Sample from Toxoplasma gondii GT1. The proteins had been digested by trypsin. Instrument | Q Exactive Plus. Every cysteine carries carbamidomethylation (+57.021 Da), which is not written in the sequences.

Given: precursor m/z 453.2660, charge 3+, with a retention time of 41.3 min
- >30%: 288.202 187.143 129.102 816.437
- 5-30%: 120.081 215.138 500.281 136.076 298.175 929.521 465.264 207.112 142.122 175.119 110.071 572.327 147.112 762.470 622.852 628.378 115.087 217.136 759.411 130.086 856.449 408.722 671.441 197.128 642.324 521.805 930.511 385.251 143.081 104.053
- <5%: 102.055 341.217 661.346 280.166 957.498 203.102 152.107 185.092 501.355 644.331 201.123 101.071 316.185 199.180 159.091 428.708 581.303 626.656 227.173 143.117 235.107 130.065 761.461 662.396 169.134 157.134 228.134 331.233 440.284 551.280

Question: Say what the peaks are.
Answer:
175.119  y1 +R
288.202  y2 +L
500.281  y4 +PD
628.378  y5 +K
759.411  y6 +M
816.437  y7 +G
408.722  y7(2+)
929.521  y8 +L
465.264  y8(2+)
521.805  y9(2+) +L
572.327  y10(2+) +T
622.852  y11(2+) +T
215.138  b2 +IT
316.185  b3 +T
197.128  b2-H2O
298.175  b3-H2O
187.143  a2
185.092  int TT-H2O
199.180  int LL-CO
203.102  int TT
227.173  int LL
104.053  imm. M

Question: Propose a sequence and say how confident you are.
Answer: ITTLLGMKPDLR (99%)

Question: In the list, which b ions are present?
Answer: b2 and b3.